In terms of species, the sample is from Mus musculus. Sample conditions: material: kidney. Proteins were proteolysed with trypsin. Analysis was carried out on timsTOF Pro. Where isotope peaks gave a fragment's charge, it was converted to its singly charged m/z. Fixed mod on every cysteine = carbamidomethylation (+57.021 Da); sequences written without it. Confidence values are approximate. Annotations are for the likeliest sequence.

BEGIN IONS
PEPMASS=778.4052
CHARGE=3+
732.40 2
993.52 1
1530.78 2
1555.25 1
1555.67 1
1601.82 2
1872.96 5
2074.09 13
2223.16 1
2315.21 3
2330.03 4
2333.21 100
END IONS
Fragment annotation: 2333.21 parent; 1872.96 y17; 1601.82 y15; 1530.78 y14; 732.40 b6; 993.52 y18 2+
Possible sequences:
#1 LM(ox)SLGK(hib)AYGIESHVLSPAETK | low, 40%
Observed mass: 2332.194 Da